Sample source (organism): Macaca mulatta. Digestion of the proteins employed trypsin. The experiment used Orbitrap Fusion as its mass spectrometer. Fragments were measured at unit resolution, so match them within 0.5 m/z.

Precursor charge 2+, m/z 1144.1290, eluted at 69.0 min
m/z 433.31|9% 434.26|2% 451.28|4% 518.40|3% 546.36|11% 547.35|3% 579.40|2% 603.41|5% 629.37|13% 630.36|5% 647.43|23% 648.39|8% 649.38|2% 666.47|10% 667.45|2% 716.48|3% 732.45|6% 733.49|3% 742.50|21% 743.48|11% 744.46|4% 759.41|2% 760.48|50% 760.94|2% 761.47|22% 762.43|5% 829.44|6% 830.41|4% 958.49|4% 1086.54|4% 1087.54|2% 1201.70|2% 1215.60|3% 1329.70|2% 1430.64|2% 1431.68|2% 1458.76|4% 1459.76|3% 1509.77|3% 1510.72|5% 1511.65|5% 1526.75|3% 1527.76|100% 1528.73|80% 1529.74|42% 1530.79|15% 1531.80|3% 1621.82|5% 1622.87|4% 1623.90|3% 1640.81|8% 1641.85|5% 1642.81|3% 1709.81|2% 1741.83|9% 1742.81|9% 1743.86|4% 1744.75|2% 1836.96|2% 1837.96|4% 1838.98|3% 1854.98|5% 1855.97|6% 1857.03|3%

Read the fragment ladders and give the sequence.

The neutral mass is 2286.243 Da for the 2+ precursor at m/z 1144.1290.

y series from the C-terminal end, starting value H2O + H+ (19.018):
y1 451.28: +432.26 = K(+304.21)
y2 579.40: +128.12 = Q
y3 666.47: +87.07 = S
y4 829.44: +162.97 = Y
y5 958.49: +129.05 = E
y6 1086.54: +128.05 = Q
y7 1215.60: +129.06 = E
y9 1430.64: +215.04 = a gap consistent with N + T, or Q + S
y10 1527.76: +97.12 = P
y11 1640.81: +113.05 = L/I
y12 1741.83: +101.02 = T
y13 1854.98: +113.15 = L/I
From: last y ion; to: whole peptide (MH+); difference: 432.27 = Q with the terminal +304.21

Start at 1.007 (a proton) and follow the b series from the N-terminus:
b1 433.31: +432.30 = Q with the terminal +304.21
b2 546.36: +113.05 = L/I
b3 647.43: +101.07 = T
b4 760.48: +113.05 = L/I
b(n) 1201.70: +441.22 = a stretch of undetermined residues
b(n) 1329.70: +128.00 = Q
b(n) 1458.76: +129.06 = E
b(n) 1621.82: +163.06 = Y
End of the b ladder to MH+ - H2O: 647.42 = a stretch of undetermined residues

Reading, N- to C-terminus: (tmtpro)-QLTLP<gap 215.04>EQEYSQK(tmtpro) (unresolved stretches are given as masses). Leu and Ile weigh the same, so both are written L.

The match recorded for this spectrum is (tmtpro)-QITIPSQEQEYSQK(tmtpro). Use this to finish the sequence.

215.04 = SQ (calculated 215.091)
Whole peptide: calculated 2286.235 Da, measured 2286.243.

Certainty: 0.99
Explained peaks: b1 at 433.31; y1 at 451.28; a2 at 518.40; b2 at 546.36; b2 isotope at 547.35; y2 at 579.40; b3-H2O at 629.37; b3 at 647.43; y3 at 666.47; y3 isotope at 667.45; a4 at 732.45; b4-H2O at 742.50; b4 at 760.48; y4 at 829.44; y4 isotope at 830.41; y5 at 958.49; y6 at 1086.54; y6 isotope at 1087.54; b8 at 1201.70; y7 at 1215.60; b9 at 1329.70; y9 at 1430.64; y9 isotope at 1431.68; b10 at 1458.76; b10 isotope at 1459.76; y10-H2O at 1509.77; y10-NH3 at 1510.72; y10-NH3 isotope at 1511.65; y10 at 1527.76; y10 isotope at 1528.73; b11 at 1621.82; y11 at 1640.81; y11 isotope at 1641.85; y12 at 1741.83; y12 isotope at 1742.81; y13-NH3 at 1837.96; y13-NH3 isotope at 1838.98; y13 at 1854.98; y13 isotope at 1855.97